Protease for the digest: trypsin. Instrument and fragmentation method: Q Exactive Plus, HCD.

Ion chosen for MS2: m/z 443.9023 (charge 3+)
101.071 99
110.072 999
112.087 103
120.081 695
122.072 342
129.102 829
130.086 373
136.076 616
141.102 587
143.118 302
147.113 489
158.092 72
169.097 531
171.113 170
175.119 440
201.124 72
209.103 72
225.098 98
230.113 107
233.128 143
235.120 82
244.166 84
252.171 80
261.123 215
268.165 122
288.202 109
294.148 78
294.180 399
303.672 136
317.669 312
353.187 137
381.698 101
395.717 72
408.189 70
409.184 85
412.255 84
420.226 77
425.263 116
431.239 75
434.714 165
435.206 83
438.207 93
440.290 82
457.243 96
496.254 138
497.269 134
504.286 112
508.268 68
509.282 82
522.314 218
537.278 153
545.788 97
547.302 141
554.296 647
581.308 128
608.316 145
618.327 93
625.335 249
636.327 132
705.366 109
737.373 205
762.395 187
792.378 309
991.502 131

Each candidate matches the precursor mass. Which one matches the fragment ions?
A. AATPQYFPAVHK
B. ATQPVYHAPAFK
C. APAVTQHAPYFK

(C)
b and y ions matched in the spectrum: 2 for A, 4 for B and 14 for C.

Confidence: 0.99
Labelled peaks: 101.07 is imm. Q | 110.07 is imm. H | 120.08 is imm. F | 129.10 is y1-H2O | 130.09 is y1-NH3 | 136.08 is imm. Y | 141.10 is a2 | 143.12 is AV-CO internal | 147.11 is y1 | 169.10 is b2 | 171.11 is AV internal | 201.12 is VT internal | 209.10 is HA internal | 230.11 is TQ internal | 233.13 is PY-CO internal | 261.12 is PY internal | 268.17 is PAV internal | 294.18 is y2 | 353.19 is b7(2+) | 381.70 is y6(2+) | 408.19 is PYF internal | 420.23 is y11(3+) | 438.21 is TQHA internal | 457.24 is y3 | 496.25 is y8(2+) | 497.27 is PAVTQ internal | 545.79 is y9(2+) | 554.30 is y4 | 581.31 is y10(2+) | 625.34 is y5 | 705.37 is b7 | 762.40 is y6 | 991.50 is y8